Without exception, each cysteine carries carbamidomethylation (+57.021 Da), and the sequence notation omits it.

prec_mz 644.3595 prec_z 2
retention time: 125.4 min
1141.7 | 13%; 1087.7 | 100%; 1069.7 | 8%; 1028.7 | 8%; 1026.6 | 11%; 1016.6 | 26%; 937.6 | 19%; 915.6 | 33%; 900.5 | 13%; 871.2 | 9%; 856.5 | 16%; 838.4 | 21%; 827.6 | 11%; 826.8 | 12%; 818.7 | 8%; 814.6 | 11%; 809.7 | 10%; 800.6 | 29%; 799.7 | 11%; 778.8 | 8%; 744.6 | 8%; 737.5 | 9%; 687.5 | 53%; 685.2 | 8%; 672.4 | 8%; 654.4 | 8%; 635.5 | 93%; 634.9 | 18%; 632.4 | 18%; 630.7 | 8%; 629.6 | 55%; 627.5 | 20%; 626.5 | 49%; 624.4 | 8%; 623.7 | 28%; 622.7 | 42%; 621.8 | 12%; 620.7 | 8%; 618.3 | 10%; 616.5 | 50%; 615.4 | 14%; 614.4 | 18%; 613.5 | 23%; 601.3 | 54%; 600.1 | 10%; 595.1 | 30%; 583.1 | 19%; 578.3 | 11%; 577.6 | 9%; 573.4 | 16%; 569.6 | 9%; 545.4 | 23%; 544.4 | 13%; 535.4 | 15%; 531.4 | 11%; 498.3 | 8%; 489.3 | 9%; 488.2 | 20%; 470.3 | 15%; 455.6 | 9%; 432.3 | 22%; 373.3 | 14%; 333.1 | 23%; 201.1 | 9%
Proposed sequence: SIATDIAALVADK (0.50) or SIATDIAAIVADK (0.50)
The sequence fits with Ile and with Leu.
Neutral mass: 1286.704 Da
Explained peaks under the best match:
- 201.1: b2
- 333.1: y3
- 373.3: b4
- 432.3: y4
- 470.3: b5-18
- 488.2: b5
- 544.4: y11^2
- 545.4: y5
- 573.4: a6
- 601.3: b6
- 616.5: y6
- 635.5: precursor-18^2
- 654.4: b7-18
- 672.4: b7
- 687.5: y7
- 800.6: y8
- 856.5: b9
- 915.6: y9
- 937.6: b10-18
- 1016.6: y10
- 1026.6: b11
- 1069.7: y11-18
- 1087.7: y11
- 1141.7: b12

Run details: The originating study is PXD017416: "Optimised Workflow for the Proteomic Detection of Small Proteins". Sampled organism(s): Bacillus subtilis subsp. subtilis str. 168. Protease: trypsin. Fragmentation: CID. Expect fragment mass errors of up to 0.5 m/z.